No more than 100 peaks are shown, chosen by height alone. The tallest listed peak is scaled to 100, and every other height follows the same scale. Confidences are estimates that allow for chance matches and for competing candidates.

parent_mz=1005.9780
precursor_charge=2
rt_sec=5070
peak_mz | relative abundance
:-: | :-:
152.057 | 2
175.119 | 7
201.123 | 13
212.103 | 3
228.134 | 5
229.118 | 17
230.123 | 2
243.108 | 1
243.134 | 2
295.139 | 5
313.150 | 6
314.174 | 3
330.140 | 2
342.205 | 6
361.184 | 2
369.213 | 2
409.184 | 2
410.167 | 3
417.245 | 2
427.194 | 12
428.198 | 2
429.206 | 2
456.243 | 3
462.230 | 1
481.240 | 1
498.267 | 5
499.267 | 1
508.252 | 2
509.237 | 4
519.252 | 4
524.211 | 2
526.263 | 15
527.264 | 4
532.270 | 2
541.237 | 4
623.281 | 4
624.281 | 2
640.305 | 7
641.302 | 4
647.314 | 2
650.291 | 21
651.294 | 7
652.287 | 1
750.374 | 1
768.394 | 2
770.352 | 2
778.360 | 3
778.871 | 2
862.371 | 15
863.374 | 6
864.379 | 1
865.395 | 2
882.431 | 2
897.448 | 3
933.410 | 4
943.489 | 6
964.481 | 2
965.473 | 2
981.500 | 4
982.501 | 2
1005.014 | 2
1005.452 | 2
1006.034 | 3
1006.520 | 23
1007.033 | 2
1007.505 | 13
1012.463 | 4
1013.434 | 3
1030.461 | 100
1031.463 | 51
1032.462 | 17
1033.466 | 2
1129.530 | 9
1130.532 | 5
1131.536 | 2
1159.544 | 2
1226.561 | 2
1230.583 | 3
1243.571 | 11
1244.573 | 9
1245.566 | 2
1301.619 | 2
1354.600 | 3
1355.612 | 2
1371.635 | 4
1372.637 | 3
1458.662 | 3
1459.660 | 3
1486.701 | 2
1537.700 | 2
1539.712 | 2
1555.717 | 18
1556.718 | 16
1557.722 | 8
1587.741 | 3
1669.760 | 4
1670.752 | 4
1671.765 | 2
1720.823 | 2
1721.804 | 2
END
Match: DLINPSQNVPAPDMGTGER
P(correct): 0.99
Modified residues: none
Molecular formula: C83H135N25O31S
Theoretical neutral mass: 2009.9477 Da
Precursor error: -3.1 ppm
Bonds covered: 15 of 18
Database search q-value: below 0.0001
Organism: Ruegeria pomeroyi
Order not shown by the fragments: D1-L2, P12-D13, G17-E18
Annotated peaks:
y1 175.119
y3 361.184
y4 462.230
y5 519.252
y6 650.291
y8 862.371
y9 933.410
y10 1030.461
y11 1129.530
y12 1243.571
y13 1371.635
y14 1458.662
y15 1555.717
y15++ 778.360
y16 1669.760
b2 229.118
b3 342.205
b4 456.243
b7 768.394
b8 882.431
b9 981.500
y10-NH3 1013.434
y13-NH3 1354.600
y15-H2O 1537.700
b7-H2O 750.374
b9-NH3 964.481
a2 201.123
internal-NP 212.103
internal-IN 228.134
internal-QN 243.108
internal-PSQ-H2O 295.139
internal-PSQ 313.150
internal-SQN 330.140
internal-NPSQ 427.194
internal-SQNV 429.206
internal-PSQNV 526.263
b2 isotope 230.123
internal-NPSQ isotope 428.198
internal-PSQNV isotope 527.264
y6 isotope 651.294
y8 isotope 863.374
y8 2nd isotope 864.379
b9 isotope 982.501
y10 isotope 1031.463
y10 2nd isotope 1032.462
y10 3rd isotope 1033.466
y11 isotope 1130.532
y11 2nd isotope 1131.536
y12 isotope 1244.573
y12 2nd isotope 1245.566
y13-NH3 isotope 1355.612
y13 isotope 1372.637
y14 isotope 1459.660
y15 isotope 1556.718
y15 2nd isotope 1557.722
y16 isotope 1670.752
y16 2nd isotope 1671.765

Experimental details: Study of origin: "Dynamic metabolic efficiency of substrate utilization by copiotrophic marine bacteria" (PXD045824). Species listed for the study: Alteromonas macleodii and Ruegeria pomeroyi DSS-3. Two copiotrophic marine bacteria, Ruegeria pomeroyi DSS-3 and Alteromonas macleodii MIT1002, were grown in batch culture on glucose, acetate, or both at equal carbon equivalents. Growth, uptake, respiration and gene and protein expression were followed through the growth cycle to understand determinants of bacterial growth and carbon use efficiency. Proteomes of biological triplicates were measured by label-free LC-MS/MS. Proteolysis was carried out with trypsin. The instrument used was Orbitrap Fusion.